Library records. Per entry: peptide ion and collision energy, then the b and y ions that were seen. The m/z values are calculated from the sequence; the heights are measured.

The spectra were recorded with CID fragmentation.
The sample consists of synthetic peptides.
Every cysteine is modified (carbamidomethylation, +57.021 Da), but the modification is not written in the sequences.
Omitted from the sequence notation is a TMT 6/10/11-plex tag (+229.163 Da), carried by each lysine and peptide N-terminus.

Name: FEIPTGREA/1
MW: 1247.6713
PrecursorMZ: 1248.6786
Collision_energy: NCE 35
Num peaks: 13
377.2386 4 b1
432.2201 2 y4
506.2812 44 b2
533.2678 1 y5
619.3653 49 b3
630.3206 17 y6
716.4180 2 b4
743.4046 100 y7
817.4657 7 b5
872.4472 5 y8
874.4872 5 b6
1030.5883 27 b7
1159.6309 32 b8

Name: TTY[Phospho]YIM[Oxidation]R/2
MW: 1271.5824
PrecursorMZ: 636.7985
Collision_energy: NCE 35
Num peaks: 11
322.1544 35 y2
331.2179 22 b1
432.2656 4 b2
435.2384 6 y3
598.3018 94 y4
675.2952 9 b3
838.3586 23 b4
841.3314 7 y5
942.3791 30 y6
951.4426 100 b5
1098.4780 47 b6

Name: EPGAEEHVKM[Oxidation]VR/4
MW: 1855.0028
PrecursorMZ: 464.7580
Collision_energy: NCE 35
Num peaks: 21
338.8742 8 y6^3+
359.2128 6 b1
381.8884 7 y7^3+
389.7440 8 y4^2+
424.9026 1 y8^3+
439.2782 9 y5^2+
448.5816 100 y9^3+
456.2656 2 b2
479.2697 2 b9^3+
490.2378 5 b7^2+
499.9397 8 y11^3+
507.8076 16 y6^2+
513.2870 9 b3
528.2815 2 b10^3+
539.7720 1 b8^2+
561.3043 2 b11^3+
572.3289 10 y7^2+
584.3242 8 b4
636.8502 6 y8^2+
713.3668 9 b5
842.4093 3 b6

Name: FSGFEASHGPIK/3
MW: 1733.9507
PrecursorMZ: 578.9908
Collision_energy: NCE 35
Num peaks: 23
293.7099 1 y3^2+
322.2206 1 y4^2+
376.2757 24 y1
377.2386 7 b1
390.7501 29 y5^2+
434.2661 6 y6^2+
469.7847 9 y7^2+
489.3598 6 y2
521.2921 3 b3
534.3060 4 y8^2+
546.7692 37 b8^2+
586.4125 56 y3
623.8063 2 b10^2+
643.4340 100 y4
668.3605 5 b4
679.8669 8 y11^2+
780.4929 6 y5
797.4031 22 b5
867.5250 2 y6
868.4402 18 b6
938.5621 10 y7
955.4723 40 b7
1092.5311 2 b8

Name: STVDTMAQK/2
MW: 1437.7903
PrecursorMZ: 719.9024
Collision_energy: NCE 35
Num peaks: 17
317.2022 8 b1
376.2757 22 y1
418.2499 9 b2
504.3343 15 y2
517.3184 11 b3
561.8049 2 y8^2+
575.3714 21 y3
632.3453 100 b4
706.4119 16 y4
733.3929 9 b5
807.4596 83 y5
864.4334 14 b6
922.4865 22 y6
935.4705 15 b7
1021.5549 12 y7
1063.5292 16 b8
1122.6027 12 y8

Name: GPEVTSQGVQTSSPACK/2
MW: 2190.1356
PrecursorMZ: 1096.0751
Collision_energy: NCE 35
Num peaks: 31
376.2757 12 y1
513.2870 34 b3
536.3064 19 y2
607.3435 5 y3
612.3555 32 b4
704.3962 100 y4
713.4031 22 b5
790.4010 2 y13^2+
791.4283 38 y5
800.4351 14 b6
878.4603 40 y6
904.4565 1 y15^2+
928.4937 28 b7
952.9829 3 y16^2+
979.5080 41 y7
985.5152 29 b8
1084.5836 28 b9
1107.5665 16 y8
1206.6350 8 y9
1212.6422 38 b10
1263.6565 41 y10
1313.6898 20 b11
1391.7151 11 y11
1400.7219 16 b12
1478.7471 27 y12
1487.7539 34 b13
1579.7947 39 y13
1655.8438 9 b15
1678.8632 16 y14
1815.8744 10 b16
1904.9585 7 y16

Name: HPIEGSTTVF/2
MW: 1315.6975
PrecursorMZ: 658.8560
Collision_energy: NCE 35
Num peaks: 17
265.1547 8 y2
367.2291 12 b1
382.2186 4 b5^2+
425.7346 16 b6^2+
467.2500 24 y4
476.2585 16 b7^2+
526.7823 44 b8^2+
554.2820 12 y5
576.3165 100 b9^2+
577.3660 28 b3
611.3035 8 y6
706.4086 12 b4
740.3461 8 y7
850.4620 16 b6
950.4829 12 y9
951.5097 16 b7
1052.5574 12 b8

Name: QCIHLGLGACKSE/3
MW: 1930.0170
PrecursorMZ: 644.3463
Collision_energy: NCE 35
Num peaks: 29
358.2288 3 b1
376.6942 3 y4^2+
384.7048 87 b4^2+
412.2127 1 y5^2+
440.7234 1 y6^2+
441.2469 34 b5^2+
469.7576 100 b6^2+
497.2655 5 y7^2+
518.2595 15 b2
525.7762 2 y8^2+
526.2996 55 b7^2+
554.8104 37 b8^2+
582.3182 19 y9^2+
590.3289 39 b9^2+
592.3503 16 y3
631.3435 30 b3
650.8477 3 y10^2+
670.3442 10 b10^2+
752.3810 36 y4
768.4024 31 b4
787.4050 2 y12^2+
823.4181 23 y5
880.4396 69 y6
881.4865 29 b5
938.5079 2 b6
993.5236 11 y7
1050.5452 37 y8
1051.5920 17 b7
1163.6292 8 y9

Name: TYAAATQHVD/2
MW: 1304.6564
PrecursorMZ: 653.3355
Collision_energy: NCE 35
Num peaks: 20
233.1132 1 y2
331.2179 1 b1
370.1721 10 y3
371.1799 2 y7^2+
488.2302 1 y9^2+
494.2812 2 b2
498.2307 2 y4
537.2825 100 b8^2+
565.3184 9 b3
586.8167 79 b9^2+
599.2784 6 y5
636.3555 21 b4
670.3155 2 y6
707.3926 13 b5
741.3526 2 y7
808.4402 10 b6
812.3897 1 y8
936.4988 45 b7
975.4531 2 y9
1073.5577 2 b8

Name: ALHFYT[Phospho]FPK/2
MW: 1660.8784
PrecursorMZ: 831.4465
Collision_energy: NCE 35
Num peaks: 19
301.2073 7 b1
376.2757 29 y1
414.2914 11 b2
473.3285 46 y2
551.3503 16 b3
595.2859 2 b7^2+
620.3969 59 y3
643.8123 100 b8^2+
681.3464 2 y8^2+
698.4187 20 b4
801.4109 10 y4
861.4821 17 b5
964.4742 6 y5
1042.4961 18 b6
1111.5427 4 y6
1189.5645 6 b7
1248.6016 6 y7
1286.6172 5 b8
1361.6857 2 y8

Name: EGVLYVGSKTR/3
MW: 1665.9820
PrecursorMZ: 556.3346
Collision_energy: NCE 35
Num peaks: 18
175.1190 14 y1
276.1666 5 y2
360.7319 8 y4^2+
389.2426 2 y5^2+
416.2343 3 b2
515.3027 6 b3
626.3848 9 y9^2+
654.8955 83 y10^2+
720.4565 53 y4
746.9424 88 b10^2+
777.4780 52 y5
791.4501 100 b5
876.5464 20 y6
890.5185 17 b6
947.5400 6 b7
1034.5720 3 b8
1039.6097 14 y7
1152.6938 11 y8

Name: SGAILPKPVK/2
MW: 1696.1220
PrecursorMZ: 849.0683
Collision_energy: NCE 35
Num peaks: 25
317.2022 3 b1
374.2237 5 b2
376.2757 12 y1
445.2608 32 b3
475.3441 1 y2
513.8574 24 y5^2+
558.3448 57 b4
563.3734 6 b7^2+
570.3995 12 y6^2+
572.3969 38 y3
611.8998 1 b8^2+
626.9415 4 y7^2+
661.4340 8 b9^2+
662.4600 1 y8^2+
671.4290 61 b5
690.9708 6 y9^2+
768.4817 1 b6
929.6548 5 y4
1026.7075 100 y5
1125.7396 18 b7
1139.7916 33 y6
1252.8757 5 y7
1321.8608 6 b9
1323.9128 2 y8
1380.9343 3 y9